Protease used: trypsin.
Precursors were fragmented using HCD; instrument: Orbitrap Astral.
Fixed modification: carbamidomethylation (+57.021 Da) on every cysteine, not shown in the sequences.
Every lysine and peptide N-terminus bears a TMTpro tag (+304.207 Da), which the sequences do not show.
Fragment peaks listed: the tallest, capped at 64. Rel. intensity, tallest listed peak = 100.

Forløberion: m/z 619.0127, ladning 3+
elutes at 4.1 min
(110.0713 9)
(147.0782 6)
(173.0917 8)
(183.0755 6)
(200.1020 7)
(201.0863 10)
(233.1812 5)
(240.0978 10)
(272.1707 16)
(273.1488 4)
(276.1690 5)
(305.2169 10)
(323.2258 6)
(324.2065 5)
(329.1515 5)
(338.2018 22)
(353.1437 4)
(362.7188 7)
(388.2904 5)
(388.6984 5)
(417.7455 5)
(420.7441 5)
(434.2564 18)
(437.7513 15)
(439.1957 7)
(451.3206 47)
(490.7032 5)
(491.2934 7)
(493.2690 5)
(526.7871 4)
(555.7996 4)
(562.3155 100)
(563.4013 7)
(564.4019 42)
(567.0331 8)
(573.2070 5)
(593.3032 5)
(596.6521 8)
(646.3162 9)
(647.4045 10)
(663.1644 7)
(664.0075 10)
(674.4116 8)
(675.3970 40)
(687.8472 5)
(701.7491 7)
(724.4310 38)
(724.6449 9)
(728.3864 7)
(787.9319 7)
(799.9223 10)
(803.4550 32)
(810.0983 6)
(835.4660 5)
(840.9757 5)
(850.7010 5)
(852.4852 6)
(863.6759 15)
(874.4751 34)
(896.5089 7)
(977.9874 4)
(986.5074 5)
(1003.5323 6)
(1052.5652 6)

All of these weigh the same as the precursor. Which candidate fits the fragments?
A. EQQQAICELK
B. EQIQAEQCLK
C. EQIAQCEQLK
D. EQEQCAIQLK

Answer: B
Per candidate, the matched b and y ions number 4 for A, 12 for B, 5 for C and 4 for D.

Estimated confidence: high
Peak labels: b2+ 562.32 | y1+ 451.32 | y2+ 564.40 | b3+ 675.40 | y3+ 724.43 | b4+ 803.46 | b1+ 434.26 | a3+ 647.40 | int. AE 201.09 | int. AE-CO 173.09 | y3++ 362.72 | int. QA 200.10 | int. AE-H2O 183.08 | y4+ 852.49 | b6+ 1003.53 | y6+ 1052.57 | y4-NH3+ 835.47 | b6-NH3+ 986.51 | y6++ 526.79